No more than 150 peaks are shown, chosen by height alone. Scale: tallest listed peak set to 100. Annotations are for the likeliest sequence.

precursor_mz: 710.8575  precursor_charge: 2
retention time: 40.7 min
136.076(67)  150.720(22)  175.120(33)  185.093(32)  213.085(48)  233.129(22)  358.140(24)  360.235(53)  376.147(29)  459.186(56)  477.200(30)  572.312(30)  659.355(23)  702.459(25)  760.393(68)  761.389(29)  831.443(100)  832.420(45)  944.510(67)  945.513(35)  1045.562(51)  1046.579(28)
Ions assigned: 136.076 imm Y, 175.120 y1, 185.093 a2, 213.085 b2, 358.140 b3-H2O, 360.235 y3, 376.147 b3, 459.186 b4-H2O, 477.200 b4, 572.312 y5, 659.355 y6, 760.393 y7, 831.443 y8, 944.510 y9, 945.513 y9 isotope, 1045.562 y10
Best hit: DPYTIATSPDGKR, near certain
Molecular formula: C61H97N17O22
Theoretical neutral mass: 1419.6994 Da
Error: +0.7 ppm
Matched intensity: 81%
Cleavages seen: 9 of 12
Order not shown by the fragments: D1-P2, P9-D10, G11-K12

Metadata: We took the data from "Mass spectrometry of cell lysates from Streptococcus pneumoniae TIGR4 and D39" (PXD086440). The study covers Streptococcus pneumoniae TIGR4 and Streptococcus pneumoniae D39. The sample: strain: D39; genotype: wild type; material: cell lysate; extract: size-exclusion fractions 4-5, >10 kDa, SDS-PAGE band. Enzyme used for proteolysis: trypsin. The instrument used was Q Exactive HF.